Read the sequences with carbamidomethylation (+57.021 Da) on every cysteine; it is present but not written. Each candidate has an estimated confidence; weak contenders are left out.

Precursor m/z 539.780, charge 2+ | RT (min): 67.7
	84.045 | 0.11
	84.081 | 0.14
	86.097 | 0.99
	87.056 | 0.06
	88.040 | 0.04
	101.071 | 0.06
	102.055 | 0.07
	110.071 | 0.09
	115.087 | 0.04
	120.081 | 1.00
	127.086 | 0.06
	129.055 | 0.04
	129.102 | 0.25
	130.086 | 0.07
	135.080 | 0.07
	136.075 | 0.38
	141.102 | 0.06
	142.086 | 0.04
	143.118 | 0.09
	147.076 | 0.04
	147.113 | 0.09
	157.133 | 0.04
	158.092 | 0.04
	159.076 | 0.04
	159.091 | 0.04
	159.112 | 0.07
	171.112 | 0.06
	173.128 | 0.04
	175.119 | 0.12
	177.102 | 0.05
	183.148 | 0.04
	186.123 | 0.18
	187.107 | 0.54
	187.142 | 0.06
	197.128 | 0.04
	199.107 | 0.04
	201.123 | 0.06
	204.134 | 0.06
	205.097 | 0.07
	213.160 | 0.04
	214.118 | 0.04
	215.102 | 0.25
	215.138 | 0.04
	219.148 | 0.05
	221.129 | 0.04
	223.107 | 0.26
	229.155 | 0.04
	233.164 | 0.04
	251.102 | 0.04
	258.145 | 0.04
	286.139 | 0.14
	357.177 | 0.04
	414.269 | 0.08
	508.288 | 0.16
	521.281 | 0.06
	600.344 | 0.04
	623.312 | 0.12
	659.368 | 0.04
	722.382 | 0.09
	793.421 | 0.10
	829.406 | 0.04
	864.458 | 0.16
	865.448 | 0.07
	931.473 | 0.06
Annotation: [(175.119, "y1 +R"), (508.288, "y4 +GLY"), (623.312, "y5 +D"), (722.382, "y6 +V"), (793.421, "y7 +A"), (864.458, "y8 +A"), (215.102, "b2 +DV"), (286.139, "b3 +A"), (357.177, "b4 +A"), (158.092, "y1-NH3"), (88.040, "a1"), (187.107, "a2"), (258.145, "a3"), (143.118, "internal VA-CO"), (171.112, "internal VA"), (86.097, "imm(L/I)"), (136.075, "imm(Y)")]
Likeliest peptide: DVAAVDGLYR (99%)
Elemental formula: C47H75N13O16
Explained intensity: 45%
Bonds covered: 6 of 9
From protein: ER membrane protein complex subunit 10 (emc10, A7E2M3)
Residues: 93-102
Species: Danio rerio
Precursor neutral mass: 1077.545 Da
Order not fixed by the main ion series: D1-V2, G7-Y9

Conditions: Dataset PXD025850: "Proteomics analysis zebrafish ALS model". Species of origin: Danio rerio. Proteomics of 6 day old zebrafish larvae comparing a stable C9orf72 knockdown line (C9-miR, synthetic miRNA) with wild-type siblings. The study asks how reduced C9orf72 function alters the larval proteome in an ALS/FTD model. Protein digestion was performed with trypsin. The mass spectrometer was Q Exactive.